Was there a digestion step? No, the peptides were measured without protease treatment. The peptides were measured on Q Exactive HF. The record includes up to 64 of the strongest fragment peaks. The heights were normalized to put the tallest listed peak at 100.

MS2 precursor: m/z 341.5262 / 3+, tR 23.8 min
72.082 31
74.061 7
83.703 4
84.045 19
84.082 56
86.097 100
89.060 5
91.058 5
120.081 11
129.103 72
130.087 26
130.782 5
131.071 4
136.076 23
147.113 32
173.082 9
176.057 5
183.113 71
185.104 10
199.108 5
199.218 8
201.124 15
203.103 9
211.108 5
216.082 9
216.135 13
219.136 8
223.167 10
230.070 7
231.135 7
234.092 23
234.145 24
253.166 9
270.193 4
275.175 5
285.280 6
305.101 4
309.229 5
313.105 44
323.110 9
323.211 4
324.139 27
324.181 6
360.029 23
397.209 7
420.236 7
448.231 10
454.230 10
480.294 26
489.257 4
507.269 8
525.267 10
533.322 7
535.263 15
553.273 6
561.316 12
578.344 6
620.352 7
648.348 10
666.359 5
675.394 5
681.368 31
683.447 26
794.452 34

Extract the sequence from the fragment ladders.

Since the precursor at m/z 341.5262 has charge 3+, its neutral mass is 1021.557 Da.

y series read C-terminus first; origin at water plus a proton (19.018):
y1 147.113: +128.095 = K
y2 234.145: +87.032 = S
y3 397.209: +163.064 = Y
y4 454.230: +57.021 = G
y5 525.267: +71.037 = A
y6 681.368: +156.101 = R
y7 794.452: +113.084 = L/I
The whole peptide (MH+) lies 228.11 above the last y ion, matching maybe D + L/I, or E + V, or M + P; order not shown

From these steps alone: <gap 228.11>LRAGYSK. Read L as L or I.

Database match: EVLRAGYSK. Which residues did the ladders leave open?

EV accounts for the 228.11 gap (calc. 228.111).
The whole peptide comes to 1021.556 Da, against 1021.557 measured.

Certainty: 99%
Ions assigned: 147.113 [y1] | 74.061 [y1^2+] | 234.145 [y2] | 397.209 [y3] | 199.108 [y3^2+] | 454.230 [y4] | 525.267 [y5] | 681.368 [y6] | 794.452 [y7] | 129.103 [y1-H2O] | 130.087 [y1-NH3] | 216.135 [y2-H2O] | 211.108 [b2-H2O] | 480.294 [b4-H2O] | 201.124 [a2] | 448.231 [int. RAGY] | 72.082 [immonium V] | 84.045 [immonium E-H2O] | 84.082 [immonium K-NH3] | 86.097 [immonium L/I] | 136.076 [immonium Y]